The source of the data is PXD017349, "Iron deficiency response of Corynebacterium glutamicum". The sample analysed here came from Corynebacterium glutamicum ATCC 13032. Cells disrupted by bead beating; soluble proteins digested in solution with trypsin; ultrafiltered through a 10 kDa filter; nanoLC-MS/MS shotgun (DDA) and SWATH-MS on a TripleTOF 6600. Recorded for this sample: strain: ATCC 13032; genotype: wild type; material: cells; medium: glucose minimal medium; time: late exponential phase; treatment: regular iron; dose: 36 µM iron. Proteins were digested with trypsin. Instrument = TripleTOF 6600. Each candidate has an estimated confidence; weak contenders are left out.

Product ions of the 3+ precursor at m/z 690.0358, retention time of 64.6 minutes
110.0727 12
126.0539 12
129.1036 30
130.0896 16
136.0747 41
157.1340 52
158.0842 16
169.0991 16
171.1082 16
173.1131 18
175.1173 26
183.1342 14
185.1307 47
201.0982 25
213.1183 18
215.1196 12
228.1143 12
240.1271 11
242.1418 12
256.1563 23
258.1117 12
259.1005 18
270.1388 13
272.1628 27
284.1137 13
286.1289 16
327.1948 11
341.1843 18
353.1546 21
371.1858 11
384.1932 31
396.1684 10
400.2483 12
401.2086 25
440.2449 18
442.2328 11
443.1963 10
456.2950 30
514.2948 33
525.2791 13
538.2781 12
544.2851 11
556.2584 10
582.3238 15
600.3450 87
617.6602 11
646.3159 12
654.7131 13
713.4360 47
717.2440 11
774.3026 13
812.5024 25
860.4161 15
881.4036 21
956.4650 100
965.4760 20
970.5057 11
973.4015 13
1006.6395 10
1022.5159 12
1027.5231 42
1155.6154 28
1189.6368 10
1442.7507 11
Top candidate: ALAEGLASSLKAPSEELPER [0.90]
Formula: C89H150N24O32
Precursor mass error: +0.4 ppm
Matched intensity: 33%
Cleavages seen: 9 of 19
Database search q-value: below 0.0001
Protein match: Alanine--tRNA ligase (alaS, Q8NQ22)
Order not fixed by the main ion series: A1-L2, A3-G5, L6-A7, S8-L10, P13-E16, P18-E19
Ions assigned:
110.0727 12 none
126.0539 12 none
129.1036 30 none
130.0896 16 none
136.0747 41 none
157.1340 52 a2
158.0842 16 none
169.0991 16 none
171.1082 16 none
173.1131 18 none
175.1173 26 y1
183.1342 14 none
185.1307 47 b2
201.0982 25 none
213.1183 18 none
215.1196 12 none
228.1143 12 none
240.1271 11 none
242.1418 12 none
256.1563 23 none
258.1117 12 none
259.1005 18 none
270.1388 13 none
272.1628 27 internal LAS
284.1137 13 none
286.1289 16 none
327.1948 11 none
341.1843 18 none
353.1546 21 none
371.1858 11 none
384.1932 31 y3-NH3
396.1684 10 none
400.2483 12 none
401.2086 25 y3
440.2449 18 none
442.2328 11 b5
443.1963 10 none
456.2950 30 none
514.2948 33 y4
525.2791 13 none
538.2781 12 none
544.2851 11 none
556.2584 10 internal PSEEL
582.3238 15 none
600.3450 87 none
617.6602 11 none
646.3159 12 none
654.7131 13 none
713.4360 47 none
717.2440 11 none
774.3026 13 none
812.5024 25 none
860.4161 15 none
881.4036 21 none
956.4650 100 y8
965.4760 20 none
970.5057 11 none
973.4015 13 none
1006.6395 10 none
1022.5159 12 none
1027.5231 42 y9
1155.6154 28 y10
1189.6368 10 none
1442.7507 11 y13